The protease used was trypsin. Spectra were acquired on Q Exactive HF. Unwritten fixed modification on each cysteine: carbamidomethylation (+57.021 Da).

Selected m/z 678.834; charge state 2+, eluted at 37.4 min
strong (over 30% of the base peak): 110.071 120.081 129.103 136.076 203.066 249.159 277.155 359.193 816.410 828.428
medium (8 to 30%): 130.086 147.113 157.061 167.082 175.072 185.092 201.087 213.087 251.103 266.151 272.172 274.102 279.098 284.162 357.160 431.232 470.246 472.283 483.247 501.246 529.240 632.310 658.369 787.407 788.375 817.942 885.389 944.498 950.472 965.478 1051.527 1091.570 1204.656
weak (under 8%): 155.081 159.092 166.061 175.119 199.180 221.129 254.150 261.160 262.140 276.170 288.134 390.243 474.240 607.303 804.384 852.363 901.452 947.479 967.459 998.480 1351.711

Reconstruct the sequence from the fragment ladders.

A precursor at m/z 678.834 with charge 2+ means a neutral mass of 1355.653 Da.

Starting from water plus a proton (19.018), the y series reads from the C-terminus:
y1 147.113: +128.095 = K
y2 262.140: +115.027 = D
y3 359.193: +97.053 = P
y5 632.310: +273.117 = a gap, perhaps C(+57.02) + L/I, or S + W
y7 828.428: +196.118 = a gap, perhaps P + V
y8 965.478: +137.050 = H
MH+ minus the last y ion: 391.18 = an unresolved gap

b series (read from the N-terminus; start 1.007, a proton):
b2 279.098: +278.091 = a gap, perhaps D + Y, or F + M, or M + M(+15.99)
b4 529.240: +250.142 = a gap, perhaps H + L/I
b(n) 885.389: +356.149 = an unresolved gap
b(n) 998.480: +113.091 = L/I
From the last b ion up to MH+ less water: 340.17 = an unresolved gap

The complement of y 965.478 lies 113.09 from b 279.098: L/I
The complement of y 632.310 lies 160.03 from b 885.389: C(+57.02)

From these steps alone: {278.091}LH{196.118}CLPDK. Read L as L or I.

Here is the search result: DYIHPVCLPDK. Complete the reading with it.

DY weighs 278.090, for the gap of 278.091.
PV weighs 196.121, for the gap of 196.118.
Calculated mass 1355.654 Da; observed 1355.653 Da.

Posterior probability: 0.99
Labelled peaks: {"110.071": "imm. H", "129.103": "y1-H2O", "130.086": "y1-NH3", "136.076": "imm. Y", "147.113": "y1", "185.092": "int. PD-CO", "213.087": "int. PD", "249.159": "int. YI-CO", "251.103": "a2", "262.140": "y2", "277.155": "int. YI", "279.098": "b2", "357.160": "int. PVC", "359.193": "y3", "470.246": "int. PVCL", "474.240": "y8-H2O^2", "483.247": "y8^2", "501.246": "a4", "529.240": "b4", "632.310": "y5", "828.428": "y7", "885.389": "b7", "947.479": "y8-H2O", "965.478": "y8", "998.480": "b8"}